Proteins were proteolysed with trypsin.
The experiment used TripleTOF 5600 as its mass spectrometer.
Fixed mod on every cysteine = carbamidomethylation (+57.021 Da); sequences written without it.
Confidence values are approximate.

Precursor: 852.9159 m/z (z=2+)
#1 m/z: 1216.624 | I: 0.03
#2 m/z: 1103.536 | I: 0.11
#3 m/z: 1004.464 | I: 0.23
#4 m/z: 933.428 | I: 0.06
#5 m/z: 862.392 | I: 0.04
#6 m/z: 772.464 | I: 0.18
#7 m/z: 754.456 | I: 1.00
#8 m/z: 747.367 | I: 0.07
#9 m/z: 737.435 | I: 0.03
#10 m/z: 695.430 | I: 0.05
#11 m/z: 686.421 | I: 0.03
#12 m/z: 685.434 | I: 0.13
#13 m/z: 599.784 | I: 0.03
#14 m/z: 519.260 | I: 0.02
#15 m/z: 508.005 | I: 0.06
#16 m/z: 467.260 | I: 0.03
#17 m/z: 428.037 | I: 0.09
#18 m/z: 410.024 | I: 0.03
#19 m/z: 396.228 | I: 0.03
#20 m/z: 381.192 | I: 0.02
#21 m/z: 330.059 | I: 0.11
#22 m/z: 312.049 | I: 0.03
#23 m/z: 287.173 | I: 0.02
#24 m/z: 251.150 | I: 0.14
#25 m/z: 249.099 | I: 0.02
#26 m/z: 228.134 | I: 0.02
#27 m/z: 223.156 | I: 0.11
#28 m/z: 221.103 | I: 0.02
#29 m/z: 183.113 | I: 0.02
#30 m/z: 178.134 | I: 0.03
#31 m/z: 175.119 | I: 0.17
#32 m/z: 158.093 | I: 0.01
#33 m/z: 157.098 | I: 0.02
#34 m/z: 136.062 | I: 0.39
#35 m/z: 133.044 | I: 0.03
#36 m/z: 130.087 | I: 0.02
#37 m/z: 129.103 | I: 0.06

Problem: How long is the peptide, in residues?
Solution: A total of 16 residues.

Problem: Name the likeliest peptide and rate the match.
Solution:
* VGACTLVAADQETVDR, 99%

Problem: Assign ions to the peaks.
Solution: 1004.464: y9, 175.119: y1, 1103.536: y10, 747.367: y6, 933.428: y8, 129.103: a2, 862.392: y7, 1216.624: y11, 133.044: C(cam) immonium, 228.134: b3, 157.098: b2, 158.093: y1-NH3

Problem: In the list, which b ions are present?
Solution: b2 and b3.

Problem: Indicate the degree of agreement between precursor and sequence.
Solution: The error is +1.4 ppm relative to the theoretical m/z of 852.9147.

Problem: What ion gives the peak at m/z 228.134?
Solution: Assignment for m/z 228.134: b3, i.e. the first 3 residues (VGA), charge 1+.